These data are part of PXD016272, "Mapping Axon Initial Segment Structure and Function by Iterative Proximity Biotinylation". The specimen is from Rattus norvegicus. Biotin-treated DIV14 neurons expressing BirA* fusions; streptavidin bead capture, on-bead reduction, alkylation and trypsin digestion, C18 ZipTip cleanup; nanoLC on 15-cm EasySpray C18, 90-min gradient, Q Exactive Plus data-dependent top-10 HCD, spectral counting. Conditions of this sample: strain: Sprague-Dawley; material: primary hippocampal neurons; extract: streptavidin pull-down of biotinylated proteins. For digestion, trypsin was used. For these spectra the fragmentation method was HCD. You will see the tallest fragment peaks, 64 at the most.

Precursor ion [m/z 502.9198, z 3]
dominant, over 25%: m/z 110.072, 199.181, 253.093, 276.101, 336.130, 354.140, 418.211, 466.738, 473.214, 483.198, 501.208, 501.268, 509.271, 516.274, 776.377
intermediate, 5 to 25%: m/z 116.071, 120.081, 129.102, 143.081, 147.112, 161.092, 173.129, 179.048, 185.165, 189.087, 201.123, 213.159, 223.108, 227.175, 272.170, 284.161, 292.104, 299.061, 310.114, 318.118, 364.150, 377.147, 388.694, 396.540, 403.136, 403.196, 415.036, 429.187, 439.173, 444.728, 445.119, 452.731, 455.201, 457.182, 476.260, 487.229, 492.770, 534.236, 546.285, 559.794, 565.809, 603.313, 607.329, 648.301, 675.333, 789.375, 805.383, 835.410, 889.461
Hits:
#1 RELHGQNPVVTPC(cam) (prob. 99%)
Precursor error: -2.2 ppm
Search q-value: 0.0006
Taxon: Rattus norvegicus
Neutral mass: 1505.738 Da
Order not shown by the fragments: R1-N7
Annotated peaks: 110.07 is immonium H, 179.05 is y1, 276.10 is y2, 377.15 is y3, 418.21 is b7²⁺, 466.74 is b8²⁺, 516.27 is b9²⁺, 565.81 is b10²⁺, 607.33 is b11-H2O²⁺, 835.41 is b7